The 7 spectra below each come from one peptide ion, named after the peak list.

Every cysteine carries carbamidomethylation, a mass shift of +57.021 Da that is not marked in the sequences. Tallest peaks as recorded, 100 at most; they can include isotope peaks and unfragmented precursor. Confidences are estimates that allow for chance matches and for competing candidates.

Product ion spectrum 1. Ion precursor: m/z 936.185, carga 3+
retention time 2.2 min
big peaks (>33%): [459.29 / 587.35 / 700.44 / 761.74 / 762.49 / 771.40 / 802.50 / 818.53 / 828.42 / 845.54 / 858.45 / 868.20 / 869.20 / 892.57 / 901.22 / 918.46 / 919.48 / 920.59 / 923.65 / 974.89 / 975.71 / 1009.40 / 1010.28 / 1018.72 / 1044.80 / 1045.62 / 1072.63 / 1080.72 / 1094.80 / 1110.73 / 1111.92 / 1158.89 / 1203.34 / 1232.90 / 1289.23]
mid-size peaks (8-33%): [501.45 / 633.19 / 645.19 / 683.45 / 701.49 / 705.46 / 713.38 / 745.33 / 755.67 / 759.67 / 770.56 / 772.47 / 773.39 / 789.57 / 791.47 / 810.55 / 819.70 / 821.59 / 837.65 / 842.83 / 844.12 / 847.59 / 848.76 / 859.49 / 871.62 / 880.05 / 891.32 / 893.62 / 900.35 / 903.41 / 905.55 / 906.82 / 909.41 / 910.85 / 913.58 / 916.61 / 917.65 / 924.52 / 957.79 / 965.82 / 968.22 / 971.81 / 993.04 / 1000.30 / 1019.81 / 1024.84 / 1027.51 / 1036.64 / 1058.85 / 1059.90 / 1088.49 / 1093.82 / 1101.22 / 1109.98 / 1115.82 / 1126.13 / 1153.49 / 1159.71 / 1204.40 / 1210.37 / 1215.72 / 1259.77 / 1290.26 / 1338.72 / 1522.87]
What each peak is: 459.29 [y4], 587.35 [y5], 683.45 [y6-NH3], 700.44 [y6], 701.49 [y6 iso1], 705.46 [b16^2], 771.40 [y7], 772.47 [y7 iso1], 810.55 [b9], 818.53 [b18^2], 828.42 [y16^2], 858.45 [y8], 859.49 [y8 iso1], 868.20 [b19^2], 916.61 [b20-H2O^2], 923.65 [b10], 924.52 [b10 iso1], 1018.72 [b22^2], 1072.63 [y10], 1110.73 [b24^2], 1203.34 [b26^2], 1259.77 [b27^2], 1338.72 [b15], 1522.87 [b17]
Leading candidate: VPGISAATILGDGSVALIVDVSALQGLNR - probable, 90%
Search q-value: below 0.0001
Neutral mass: 2805.533 Da

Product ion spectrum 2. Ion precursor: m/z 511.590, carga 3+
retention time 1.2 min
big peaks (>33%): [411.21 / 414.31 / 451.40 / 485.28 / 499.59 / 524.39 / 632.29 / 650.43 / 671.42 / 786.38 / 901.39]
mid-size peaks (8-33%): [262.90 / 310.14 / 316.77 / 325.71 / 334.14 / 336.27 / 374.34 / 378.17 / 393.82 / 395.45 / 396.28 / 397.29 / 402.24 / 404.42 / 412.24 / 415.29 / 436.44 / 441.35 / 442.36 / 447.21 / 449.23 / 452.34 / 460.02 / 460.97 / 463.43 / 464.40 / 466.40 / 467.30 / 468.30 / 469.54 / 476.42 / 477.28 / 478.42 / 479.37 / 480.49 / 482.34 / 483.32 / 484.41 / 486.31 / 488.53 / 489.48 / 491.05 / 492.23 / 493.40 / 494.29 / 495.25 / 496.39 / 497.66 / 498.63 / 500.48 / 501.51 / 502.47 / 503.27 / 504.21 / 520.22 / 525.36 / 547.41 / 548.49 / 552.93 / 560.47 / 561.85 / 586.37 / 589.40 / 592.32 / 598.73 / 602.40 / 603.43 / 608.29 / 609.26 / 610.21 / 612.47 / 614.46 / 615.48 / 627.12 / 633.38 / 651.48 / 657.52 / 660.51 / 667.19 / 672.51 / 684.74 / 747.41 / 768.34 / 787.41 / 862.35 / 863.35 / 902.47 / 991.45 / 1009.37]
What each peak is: 310.14 [y2], 316.77 [b6^2], 374.34 [b7^2], 393.82 [y6^2], 411.21 [y3], 412.24 [y3 iso1], 414.31 [b4], 415.29 [b4 iso1], 451.40 [y7^2], 485.28 [b5], 486.31 [b5 iso1], 524.39 [y4], 525.36 [y4 iso1], 560.47 [y9^2], 561.85 [b10^2], 612.47 [b11^2], 632.29 [b6], 633.38 [b6 iso1], 671.42 [y5], 672.51 [y5 iso1], 747.41 [b7], 786.38 [y6], 787.41 [y6 iso1], 862.35 [b8], 863.35 [b8 iso1], 901.39 [y7], 902.47 [y7 iso1], 1009.37 [b9]
Leading candidate: AQTIAFDDFITYK - secure, 99%
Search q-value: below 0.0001
Neutral mass: 1531.748 Da

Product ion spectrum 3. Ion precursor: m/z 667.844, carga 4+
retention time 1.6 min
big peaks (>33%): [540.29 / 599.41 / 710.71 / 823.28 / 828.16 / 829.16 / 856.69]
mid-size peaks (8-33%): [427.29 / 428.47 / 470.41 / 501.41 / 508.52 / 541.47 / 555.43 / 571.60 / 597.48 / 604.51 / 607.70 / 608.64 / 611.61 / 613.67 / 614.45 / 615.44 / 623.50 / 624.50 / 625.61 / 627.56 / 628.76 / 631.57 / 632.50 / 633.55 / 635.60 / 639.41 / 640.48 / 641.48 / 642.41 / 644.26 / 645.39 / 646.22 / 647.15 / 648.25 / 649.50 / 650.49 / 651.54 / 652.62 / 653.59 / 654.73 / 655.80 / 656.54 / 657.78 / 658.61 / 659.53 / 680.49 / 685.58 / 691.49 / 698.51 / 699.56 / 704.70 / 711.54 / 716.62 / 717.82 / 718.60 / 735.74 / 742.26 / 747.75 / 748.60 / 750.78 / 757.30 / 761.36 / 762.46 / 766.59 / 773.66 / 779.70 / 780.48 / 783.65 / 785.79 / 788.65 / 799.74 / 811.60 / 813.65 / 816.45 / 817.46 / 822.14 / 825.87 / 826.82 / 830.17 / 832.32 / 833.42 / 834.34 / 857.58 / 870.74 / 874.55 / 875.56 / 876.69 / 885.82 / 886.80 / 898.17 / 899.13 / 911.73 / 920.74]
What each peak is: 427.29 [b4], 540.29 [b5], 541.47 [b5 iso1], 657.78 [y18^3], 710.71 [y20^3], 828.16 [y15^2], 829.16 [y23^3 or b8], 856.69 [y16^2]
Leading candidate: AIELLGTMQGGYNIHPLIDALDDAK - probable, 95%
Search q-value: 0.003
Neutral mass: 2667.347 Da

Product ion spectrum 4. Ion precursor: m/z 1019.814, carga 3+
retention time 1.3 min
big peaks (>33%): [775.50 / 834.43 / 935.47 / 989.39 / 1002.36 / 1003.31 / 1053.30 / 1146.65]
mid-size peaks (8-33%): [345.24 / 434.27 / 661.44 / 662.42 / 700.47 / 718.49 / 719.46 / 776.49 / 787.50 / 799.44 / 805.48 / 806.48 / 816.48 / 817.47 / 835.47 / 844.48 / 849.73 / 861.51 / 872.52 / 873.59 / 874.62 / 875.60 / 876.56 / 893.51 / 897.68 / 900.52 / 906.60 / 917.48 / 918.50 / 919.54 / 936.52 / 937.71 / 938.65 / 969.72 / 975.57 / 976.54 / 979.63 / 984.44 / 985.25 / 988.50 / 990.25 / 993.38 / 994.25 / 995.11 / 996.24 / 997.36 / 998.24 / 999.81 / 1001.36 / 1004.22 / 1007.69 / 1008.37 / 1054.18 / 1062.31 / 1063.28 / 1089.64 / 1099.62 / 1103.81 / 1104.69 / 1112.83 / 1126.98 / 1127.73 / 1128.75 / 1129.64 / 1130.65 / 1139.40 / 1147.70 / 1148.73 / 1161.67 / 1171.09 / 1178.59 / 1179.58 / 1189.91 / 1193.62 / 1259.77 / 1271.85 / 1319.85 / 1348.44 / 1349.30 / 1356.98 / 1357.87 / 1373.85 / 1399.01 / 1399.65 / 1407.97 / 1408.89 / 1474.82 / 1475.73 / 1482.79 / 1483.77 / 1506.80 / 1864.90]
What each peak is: 345.24 [y3], 661.44 [y7], 700.47 [y8-H2O], 718.49 [y8], 719.46 [y8 iso1], 787.50 [y9-H2O], 805.48 [y9], 806.48 [y9 iso1], 834.43 [b8], 835.47 [b8 iso1], 900.52 [y10-H2O], 917.48 [b9-H2O], 918.50 [y10], 919.54 [y10 iso1], 935.47 [b9], 936.52 [b9 iso1], 1053.30 [y21-H2O^2], 1062.31 [y21^2], 1112.83 [y22^2], 1126.98 [b21^2], 1161.67 [b22-H2O^2], 1193.62 [y12], 1319.85 [b26-H2O^2], 1407.97 [b28^2], 1864.90 [b18]
Leading candidate: QAAEDFTATPSPADEVAYFQLSGGTTGTPK - probable, 90%
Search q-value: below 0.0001
Neutral mass: 3056.420 Da

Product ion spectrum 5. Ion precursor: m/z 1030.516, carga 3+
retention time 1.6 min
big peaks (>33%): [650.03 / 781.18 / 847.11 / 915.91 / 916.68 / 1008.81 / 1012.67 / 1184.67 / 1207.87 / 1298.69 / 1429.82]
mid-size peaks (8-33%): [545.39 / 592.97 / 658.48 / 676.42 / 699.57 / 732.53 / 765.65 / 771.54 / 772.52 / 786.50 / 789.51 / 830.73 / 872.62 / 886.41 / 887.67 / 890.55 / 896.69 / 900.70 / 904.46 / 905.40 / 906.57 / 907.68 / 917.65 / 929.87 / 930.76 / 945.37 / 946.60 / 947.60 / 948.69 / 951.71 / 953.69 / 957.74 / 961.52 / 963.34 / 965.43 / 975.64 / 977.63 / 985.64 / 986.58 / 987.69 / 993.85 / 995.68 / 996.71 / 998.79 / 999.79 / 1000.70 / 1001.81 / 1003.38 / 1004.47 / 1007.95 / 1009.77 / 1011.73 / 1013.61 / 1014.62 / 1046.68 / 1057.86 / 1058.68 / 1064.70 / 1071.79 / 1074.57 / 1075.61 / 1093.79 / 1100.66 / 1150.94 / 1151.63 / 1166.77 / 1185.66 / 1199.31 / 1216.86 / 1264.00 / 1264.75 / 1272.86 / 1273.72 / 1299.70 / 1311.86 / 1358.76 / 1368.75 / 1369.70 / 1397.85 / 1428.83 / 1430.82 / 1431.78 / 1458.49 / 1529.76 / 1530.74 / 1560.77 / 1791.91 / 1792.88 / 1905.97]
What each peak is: 545.39 [y4], 592.97 [y10^2], 650.03 [y11^2], 658.48 [y5], 676.42 [b6], 699.57 [y12^2], 765.65 [b14^2], 781.18 [y13^2], 789.51 [b7], 830.73 [y14^2], 847.11 [b15^2], 872.62 [y7], 886.41 [b8-H2O], 896.69 [b16^2], 904.46 [b8], 905.40 [b8 iso1], 951.71 [y16^2], 953.69 [b17^2], 986.58 [y8], 987.69 [y8 iso1], 1008.81 [y17^2], 1074.57 [b10], 1075.61 [b10 iso1], 1093.79 [y19^2], 1184.67 [y10], 1185.66 [y10 iso1], 1207.87 [y21^2], 1216.86 [b22^2], 1298.69 [y11], 1299.70 [y11 iso1], 1397.85 [y12], 1458.49 [b26^2], 1529.76 [b14], 1530.74 [b14 iso1], 1560.77 [y13], 1791.91 [b16], 1792.88 [b16 iso1], 1905.97 [b17]
Leading candidate: NGDYLILDAVNNQVYVNPTNDVIEQLR - secure, 99%
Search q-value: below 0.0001
Neutral mass: 3088.526 Da

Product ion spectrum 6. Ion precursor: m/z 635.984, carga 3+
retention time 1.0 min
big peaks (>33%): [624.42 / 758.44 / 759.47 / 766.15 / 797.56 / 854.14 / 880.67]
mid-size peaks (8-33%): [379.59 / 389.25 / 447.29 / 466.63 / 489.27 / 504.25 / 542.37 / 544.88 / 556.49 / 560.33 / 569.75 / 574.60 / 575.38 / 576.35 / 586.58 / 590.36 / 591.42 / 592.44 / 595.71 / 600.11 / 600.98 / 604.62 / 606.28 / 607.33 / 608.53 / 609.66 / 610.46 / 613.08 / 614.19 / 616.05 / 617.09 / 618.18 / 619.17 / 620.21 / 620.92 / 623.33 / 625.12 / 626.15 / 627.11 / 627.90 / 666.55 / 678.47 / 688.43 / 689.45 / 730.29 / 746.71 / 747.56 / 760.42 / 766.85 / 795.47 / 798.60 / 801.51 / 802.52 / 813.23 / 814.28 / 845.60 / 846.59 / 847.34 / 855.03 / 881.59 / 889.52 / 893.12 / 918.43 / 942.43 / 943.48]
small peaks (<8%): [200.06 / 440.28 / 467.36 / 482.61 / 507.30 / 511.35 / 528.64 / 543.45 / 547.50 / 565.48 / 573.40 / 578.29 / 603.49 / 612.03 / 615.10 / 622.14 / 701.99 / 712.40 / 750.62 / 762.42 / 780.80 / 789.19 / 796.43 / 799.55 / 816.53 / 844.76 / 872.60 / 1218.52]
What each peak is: 200.06 [b2], 389.25 [y3], 466.63 [y7^2], 504.25 [y4], 556.49 [b9^2], 678.47 [y10^2], 701.99 [b11^2], 795.47 [y6], 796.43 [y6 iso1], 797.56 [y12^2], 854.14 [y13^2], 880.67 [b14^2], 918.43 [y14^2]
Leading candidate: AQITHFFEHYKDLEK - secure, 99%
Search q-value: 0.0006
Neutral mass: 1904.930 Da

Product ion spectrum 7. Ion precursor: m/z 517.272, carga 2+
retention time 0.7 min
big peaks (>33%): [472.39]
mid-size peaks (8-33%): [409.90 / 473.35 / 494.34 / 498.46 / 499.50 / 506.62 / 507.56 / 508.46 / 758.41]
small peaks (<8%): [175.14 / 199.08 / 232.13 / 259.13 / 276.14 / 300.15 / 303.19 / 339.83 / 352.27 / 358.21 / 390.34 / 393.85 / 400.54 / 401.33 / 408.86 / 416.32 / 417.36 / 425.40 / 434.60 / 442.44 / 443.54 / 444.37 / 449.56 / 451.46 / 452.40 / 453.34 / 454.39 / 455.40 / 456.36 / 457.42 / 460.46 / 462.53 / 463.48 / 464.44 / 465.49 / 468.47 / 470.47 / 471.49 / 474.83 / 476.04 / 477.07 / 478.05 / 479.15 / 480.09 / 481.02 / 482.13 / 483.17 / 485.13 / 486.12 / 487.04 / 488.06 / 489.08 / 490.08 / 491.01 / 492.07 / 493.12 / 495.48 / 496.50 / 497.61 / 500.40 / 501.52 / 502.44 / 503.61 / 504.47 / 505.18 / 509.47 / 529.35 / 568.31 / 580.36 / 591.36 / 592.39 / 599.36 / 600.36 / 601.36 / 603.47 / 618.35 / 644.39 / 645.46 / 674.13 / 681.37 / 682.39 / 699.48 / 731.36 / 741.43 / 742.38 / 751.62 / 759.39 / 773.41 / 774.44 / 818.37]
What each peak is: 276.14 [b2], 303.19 [y3], 416.32 [y4], 417.36 [y4 iso1], 505.18 [b4], 529.35 [y5], 618.35 [b5], 644.39 [y6], 645.46 [y6 iso1], 741.43 [y7-NH3], 742.38 [y7-NH3 iso1], 758.41 [y7], 759.39 [y7 iso1]
Leading candidate: FQNDILAGR - probable, 90%
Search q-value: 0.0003
Neutral mass: 1032.529 Da

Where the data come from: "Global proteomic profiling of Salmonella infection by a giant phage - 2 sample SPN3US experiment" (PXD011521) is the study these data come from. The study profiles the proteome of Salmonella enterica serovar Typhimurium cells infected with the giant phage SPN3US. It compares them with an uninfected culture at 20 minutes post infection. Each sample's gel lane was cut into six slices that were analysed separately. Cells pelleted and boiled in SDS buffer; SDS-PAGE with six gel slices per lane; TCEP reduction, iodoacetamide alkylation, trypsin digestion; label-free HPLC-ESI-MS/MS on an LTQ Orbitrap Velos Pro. Proteins were subjected to digestion with trypsin. Instrument | LTQ Orbitrap Velos. Low-resolution MS/MS; allow 0.5 m/z on fragment masses.